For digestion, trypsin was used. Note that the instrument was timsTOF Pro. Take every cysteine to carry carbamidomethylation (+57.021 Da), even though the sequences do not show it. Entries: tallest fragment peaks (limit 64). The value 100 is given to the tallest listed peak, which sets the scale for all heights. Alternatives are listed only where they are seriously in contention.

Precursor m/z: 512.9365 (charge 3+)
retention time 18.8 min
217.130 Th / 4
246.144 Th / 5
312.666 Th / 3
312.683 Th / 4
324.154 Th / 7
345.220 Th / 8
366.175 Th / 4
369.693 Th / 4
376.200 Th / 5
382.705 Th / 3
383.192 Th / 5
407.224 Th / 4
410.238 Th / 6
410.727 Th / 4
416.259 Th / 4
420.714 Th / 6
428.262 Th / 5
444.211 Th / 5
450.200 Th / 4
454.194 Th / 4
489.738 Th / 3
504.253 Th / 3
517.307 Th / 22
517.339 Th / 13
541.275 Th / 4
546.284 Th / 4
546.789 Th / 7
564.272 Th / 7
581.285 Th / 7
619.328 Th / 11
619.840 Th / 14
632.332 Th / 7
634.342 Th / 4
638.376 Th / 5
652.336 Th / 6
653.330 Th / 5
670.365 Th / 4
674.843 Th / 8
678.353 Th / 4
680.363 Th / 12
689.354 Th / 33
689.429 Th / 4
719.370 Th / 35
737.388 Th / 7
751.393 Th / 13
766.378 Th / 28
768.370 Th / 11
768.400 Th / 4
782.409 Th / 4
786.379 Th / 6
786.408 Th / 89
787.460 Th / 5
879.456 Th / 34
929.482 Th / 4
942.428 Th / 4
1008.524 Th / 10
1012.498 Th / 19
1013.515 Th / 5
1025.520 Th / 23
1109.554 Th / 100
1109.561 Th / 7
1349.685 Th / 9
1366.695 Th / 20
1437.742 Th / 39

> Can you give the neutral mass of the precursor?
Multiplying (m/z − 1.00728) by 3 gives a neutral mass of 1535.788 Da.

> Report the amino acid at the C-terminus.
Arginine [R].

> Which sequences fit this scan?
1. VAEKPPEPGDTAVAR, probability 0.99

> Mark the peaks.
786.408 y(8) | 1437.742 y(14) | 719.370 y(14)++ | 689.354 y(7) | 517.307 y(5) | 1366.695 y(13) | 1012.498 y(10) | 751.393 b(7) | 619.328 y(12)++ | 1349.685 y(13)-NH3 | 345.220 y(3) | 674.843 y(13)-H2O++ | 632.332 y(6) | 1109.561 y(11) | 324.154 int. PPE | 410.238 b(4)-H2O | 376.200 b(7)++ | 546.284 y(11)-H2O++ | 416.259 y(4) | 768.400 y(8)-H2O